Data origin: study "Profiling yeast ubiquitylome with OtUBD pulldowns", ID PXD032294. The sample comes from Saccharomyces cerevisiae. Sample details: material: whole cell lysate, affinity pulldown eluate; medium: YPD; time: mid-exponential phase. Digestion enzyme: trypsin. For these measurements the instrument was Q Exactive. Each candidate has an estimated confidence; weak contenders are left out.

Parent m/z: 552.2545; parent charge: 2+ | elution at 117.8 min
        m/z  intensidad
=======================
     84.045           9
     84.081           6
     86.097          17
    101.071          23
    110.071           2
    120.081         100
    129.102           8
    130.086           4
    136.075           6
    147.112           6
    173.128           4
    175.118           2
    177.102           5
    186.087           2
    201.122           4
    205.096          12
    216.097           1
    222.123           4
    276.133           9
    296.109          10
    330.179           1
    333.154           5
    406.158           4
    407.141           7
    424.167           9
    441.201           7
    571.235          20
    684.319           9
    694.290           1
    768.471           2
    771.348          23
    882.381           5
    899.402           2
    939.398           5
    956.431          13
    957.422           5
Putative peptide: FGQSLFQC[Methylthio]K
P(correct): 99%
Elemental formula: C49H74N12O13S2
Calculated monoisotopic mass: 1102.4940 Da
Explained intensity: 91%
Bond coverage: 8 of 8
From protein: Nucleolar GTP-binding protein 1 (NOG1, Q02892)
Location: 118-126
Residues whose order the peaks leave open: none
Identified fragments:
84.045: immonium Q-NH3
84.081: immonium K-NH3
86.097: immonium L/I
101.071: immonium Q
120.081: immonium F
129.102: y1-H2O
130.086: y1-NH3
147.112: y1
173.128: int SL-CO
177.102: a2
186.087: int GQ
201.122: int SL
205.096: b2
216.097: int QS
276.133: int FQ
296.109: y2
333.154: b3
406.158: y3-H2O
407.141: y3-NH3
424.167: y3
441.201: y7-H2O^2
571.235: y4
684.319: y5
771.348: y6
882.381: y7-NH3
899.402: y7
956.431: y8